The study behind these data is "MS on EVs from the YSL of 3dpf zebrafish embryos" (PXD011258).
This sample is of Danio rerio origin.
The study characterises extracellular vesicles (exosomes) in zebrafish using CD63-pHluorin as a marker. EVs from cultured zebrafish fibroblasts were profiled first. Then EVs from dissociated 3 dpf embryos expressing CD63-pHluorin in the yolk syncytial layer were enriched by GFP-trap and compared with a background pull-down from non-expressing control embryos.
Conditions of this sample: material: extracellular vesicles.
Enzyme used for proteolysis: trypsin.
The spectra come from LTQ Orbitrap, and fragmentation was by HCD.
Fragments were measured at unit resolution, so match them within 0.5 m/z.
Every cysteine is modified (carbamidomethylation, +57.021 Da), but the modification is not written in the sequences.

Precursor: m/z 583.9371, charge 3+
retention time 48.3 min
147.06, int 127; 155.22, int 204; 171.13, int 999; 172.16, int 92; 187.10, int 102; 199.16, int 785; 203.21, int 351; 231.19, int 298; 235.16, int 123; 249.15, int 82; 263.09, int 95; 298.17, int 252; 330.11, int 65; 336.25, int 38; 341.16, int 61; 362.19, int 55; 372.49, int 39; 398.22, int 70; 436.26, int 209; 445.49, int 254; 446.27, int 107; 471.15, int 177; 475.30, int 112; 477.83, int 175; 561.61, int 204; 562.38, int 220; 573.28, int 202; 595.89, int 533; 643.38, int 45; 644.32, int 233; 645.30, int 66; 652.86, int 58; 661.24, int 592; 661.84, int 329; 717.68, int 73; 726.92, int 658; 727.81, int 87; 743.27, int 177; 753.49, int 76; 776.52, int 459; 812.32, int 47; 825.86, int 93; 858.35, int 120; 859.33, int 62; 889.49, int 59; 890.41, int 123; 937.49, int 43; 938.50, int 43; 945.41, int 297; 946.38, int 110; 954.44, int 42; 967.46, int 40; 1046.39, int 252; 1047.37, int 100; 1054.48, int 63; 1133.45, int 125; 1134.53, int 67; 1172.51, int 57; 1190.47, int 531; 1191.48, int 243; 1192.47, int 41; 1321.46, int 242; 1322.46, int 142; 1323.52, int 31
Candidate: VVVMMGSTSDVAHCEK (confident, 99%)
PTMs: only the fixed ones
Calculated monoisotopic mass: 1748.7896 Da
Matched intensity: 66%
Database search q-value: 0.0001
From protein: Bifunctional phosphoribosylaminoimidazole carboxylase/phosphoribosylaminoimidazole succinocarboxamide synthetase isoform X1 (paics, A0AB32TF25)
Position in protein: 885-900
Residues the ladder does not order: C14-E15
Peak annotations:
171.13 → a2
199.16 → b2
726.92 → y13++
661.24 → y12++
595.89 → y11++
1190.47 → y11
776.52 → y14++
945.41 → y8
1046.39 → y9
298.17 → b3
1191.48 → y11 isotope
1321.46 → y12
644.32 → y5
436.26 → y3
573.28 → y4
743.27 → y6
1322.46 → y12 isotope
147.06 → y1
1133.45 → y10
858.35 → y7
946.38 → y8 isotope
1047.37 → y9 isotope
825.86 → y15++
717.68 → y13-H2O++
1134.53 → y10 isotope
645.30 → y5 isotope
859.33 → y7 isotope
1172.51 → y11-H2O